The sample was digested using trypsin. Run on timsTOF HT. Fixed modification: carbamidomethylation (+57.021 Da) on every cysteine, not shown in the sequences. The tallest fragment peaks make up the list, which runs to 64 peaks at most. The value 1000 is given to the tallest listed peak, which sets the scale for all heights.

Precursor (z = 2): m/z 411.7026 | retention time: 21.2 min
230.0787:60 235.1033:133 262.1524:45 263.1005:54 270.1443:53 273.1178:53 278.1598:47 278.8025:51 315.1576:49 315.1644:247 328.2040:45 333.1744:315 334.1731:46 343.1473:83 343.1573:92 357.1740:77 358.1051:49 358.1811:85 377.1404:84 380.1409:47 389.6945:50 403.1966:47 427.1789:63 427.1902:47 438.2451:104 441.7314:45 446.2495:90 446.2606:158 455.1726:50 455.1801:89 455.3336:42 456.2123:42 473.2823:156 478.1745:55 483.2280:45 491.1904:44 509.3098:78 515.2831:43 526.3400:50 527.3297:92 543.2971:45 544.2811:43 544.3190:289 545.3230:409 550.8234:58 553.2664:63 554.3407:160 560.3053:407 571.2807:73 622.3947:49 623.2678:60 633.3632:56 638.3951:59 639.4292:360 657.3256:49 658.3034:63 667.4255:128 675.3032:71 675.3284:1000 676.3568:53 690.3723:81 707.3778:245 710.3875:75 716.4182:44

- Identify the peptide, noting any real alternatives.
  FDNLEGK
Match confidence: 0.85
Alternatives: none of these, 0.15

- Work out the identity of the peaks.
  235.1033: a2
263.1005: b2
315.1644: y3-H2O
333.1744: y3
343.1573: int(DNL)
357.1740: int(NLE)
377.1404: b3
403.1966: p-NH3²⁺
446.2606: y4
560.3053: y5
657.3256: y6-H2O
658.3034: y6-NH3
675.3284: y6

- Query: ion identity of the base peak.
  For m/z 675.3284, the assignment is y6: the last 6 residues (DNLEGK), charge 1+.